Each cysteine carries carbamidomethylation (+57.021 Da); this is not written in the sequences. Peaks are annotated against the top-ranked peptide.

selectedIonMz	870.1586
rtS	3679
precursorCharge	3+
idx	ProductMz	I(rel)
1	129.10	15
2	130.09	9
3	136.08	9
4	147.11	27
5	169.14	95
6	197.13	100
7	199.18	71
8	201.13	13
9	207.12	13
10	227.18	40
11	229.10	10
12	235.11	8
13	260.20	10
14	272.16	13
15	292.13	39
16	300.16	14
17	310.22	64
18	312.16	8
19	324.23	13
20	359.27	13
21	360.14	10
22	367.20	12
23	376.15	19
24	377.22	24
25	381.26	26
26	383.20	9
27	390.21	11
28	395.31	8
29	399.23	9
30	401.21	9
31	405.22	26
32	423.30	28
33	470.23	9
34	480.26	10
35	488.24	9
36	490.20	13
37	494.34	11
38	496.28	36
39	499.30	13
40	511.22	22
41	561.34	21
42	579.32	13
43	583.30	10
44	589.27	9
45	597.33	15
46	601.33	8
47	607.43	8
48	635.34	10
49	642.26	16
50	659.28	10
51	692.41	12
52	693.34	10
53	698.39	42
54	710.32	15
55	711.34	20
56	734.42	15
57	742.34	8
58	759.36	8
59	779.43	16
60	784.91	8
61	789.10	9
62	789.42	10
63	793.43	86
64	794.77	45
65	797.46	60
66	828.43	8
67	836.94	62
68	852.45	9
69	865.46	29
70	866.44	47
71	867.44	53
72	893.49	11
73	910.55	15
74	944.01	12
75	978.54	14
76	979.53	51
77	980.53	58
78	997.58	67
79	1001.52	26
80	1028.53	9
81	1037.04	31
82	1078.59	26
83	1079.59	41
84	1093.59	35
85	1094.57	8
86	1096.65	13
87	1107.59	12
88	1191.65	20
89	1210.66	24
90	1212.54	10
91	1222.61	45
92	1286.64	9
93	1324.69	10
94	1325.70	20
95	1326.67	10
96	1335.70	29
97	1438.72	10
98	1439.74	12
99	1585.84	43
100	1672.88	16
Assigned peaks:
- 147.11: y1 +K
- 260.20: y2 +L
- 359.27: y3 +V
- 561.34: y5 +SD
- 698.39: y6 +H
- 797.46: y7 +V
- 399.23: y7^2+
- 910.55: y8 +I
- 997.58: y9 +S
- 499.30: y9^2+
- 1096.65: y10 +V
- 1585.84: y14
- 793.43: y14^2+
- 1672.88: y15 +S
- 836.94: y15^2+
- 893.49: y16^2+ +L
- 944.01: y17^2+ +T
- 1001.52: y18^2+ +D
- 1037.04: y19^2+ +A
- 1093.59: y20^2+ +L
- 1191.65: y22^2+ +PV
- 794.77: y22^3+
- 227.18: b2 +LL
- 324.23: b3 +P
- 423.30: b4 +V
- 607.43: b6 +LA
- 129.10: y1-18
- 130.09: y1-17
- 272.16: y5-18^2+
- 597.33: y11-17^2+
- 784.91: y14-17^2+
- 828.43: y15-17^2+
- 1028.53: y19-17^2+
- 199.18: a2
- 395.31: a4
- 169.14: internal-PV-28
- 197.13: internal-PV
- 201.13: internal-LS
- 300.16: internal-LAD
- 310.22: internal-LPV
- 376.15: internal-PYD
- 381.26: internal-PVLA
- 401.21: internal-LADT
- 490.20: internal-PYDN
- 496.28: internal-PVLAD
- 589.27: internal-PYDNV
- 136.08: imm. Y
Suggested sequence: LLPVLADTLSPYDNVSIVHSDVLK
How sure: near certain
Other candidates: none
Matched intensity: 58%; Cleavages seen: 18 of 23; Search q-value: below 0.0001; Source protein: Ribosomal RNA small subunit methyltransferase A (rsmA, A0A2R8A3H1); Protein's organism: Carnobacterium divergens; Neutral mass: 2607.454 Da
Likely interfering peptide: AYGLIDEIMVNSSSLK (2+), giving b2 235.11, b3 292.13, b4 405.22, y6 635.34, y7 734.42, y8 865.46, y9 978.54, y10 1107.59, y11 1222.61, y12 1335.70

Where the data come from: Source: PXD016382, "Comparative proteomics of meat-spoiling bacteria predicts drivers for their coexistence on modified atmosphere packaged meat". Sample conditions: material: bacterial cells; medium: meat simulation medium; time: exponential growth phase. The proteins had been digested by trypsin. Mass spectrometer Q Exactive HF-X, fragmentation HCD.